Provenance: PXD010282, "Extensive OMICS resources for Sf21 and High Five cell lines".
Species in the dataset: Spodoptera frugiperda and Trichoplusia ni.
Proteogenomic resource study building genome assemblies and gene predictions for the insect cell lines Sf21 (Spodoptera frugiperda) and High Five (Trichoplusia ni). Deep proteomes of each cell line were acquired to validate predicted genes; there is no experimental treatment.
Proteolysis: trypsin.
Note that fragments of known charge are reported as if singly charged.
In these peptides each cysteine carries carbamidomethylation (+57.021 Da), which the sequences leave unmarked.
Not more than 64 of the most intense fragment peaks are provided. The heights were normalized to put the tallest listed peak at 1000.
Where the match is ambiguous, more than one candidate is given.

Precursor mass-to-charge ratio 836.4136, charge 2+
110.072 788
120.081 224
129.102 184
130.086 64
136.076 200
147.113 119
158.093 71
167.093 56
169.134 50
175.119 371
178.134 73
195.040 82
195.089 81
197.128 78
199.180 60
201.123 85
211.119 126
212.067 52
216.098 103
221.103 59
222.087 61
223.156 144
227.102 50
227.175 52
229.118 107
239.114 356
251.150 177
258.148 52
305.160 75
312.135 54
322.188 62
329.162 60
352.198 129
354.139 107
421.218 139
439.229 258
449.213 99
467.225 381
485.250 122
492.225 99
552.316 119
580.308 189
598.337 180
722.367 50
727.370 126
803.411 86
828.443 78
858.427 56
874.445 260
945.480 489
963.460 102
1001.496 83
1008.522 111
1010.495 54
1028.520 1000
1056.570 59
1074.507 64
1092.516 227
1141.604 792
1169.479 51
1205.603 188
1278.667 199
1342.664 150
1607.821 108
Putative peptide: IDTHLM[Oxidation]AFEIYFR
Chance of being right: 99%
Chemical formula: C78H114N18O21S
Theoretical neutral mass: 1670.8127 Da
Share of listed intensity explained: 77%
Residues whose order the peaks leave open: I1-D2
Ions assigned: 110.07 immonium H; 120.08 immonium F; 136.08 immonium Y; 158.09 y1-NH3; 175.12 y1; 201.12 a2; 211.12 internal TH-CO; 221.10 internal TH-H2O; 223.16 internal HL-CO; 229.12 b2; 239.11 internal TH; 251.15 internal HL; 305.16 y2-NH3; 322.19 y2; 352.20 internal THL; 354.14 internal DTH; 439.23 a4; 449.21 b4-H2O; 467.23 b4; 485.25 y3; 552.32 a5; 580.31 b5; 598.34 y4; 722.37 y11^2+; 727.37 y5; 874.45 y6; 945.48 y7; 1010.50 b9-CH4SO; 1028.52 y8-CH4SO; 1092.52 y8; 1141.60 y9-CH4SO; 1205.60 y9; 1278.67 y10-CH4SO; 1342.66 y10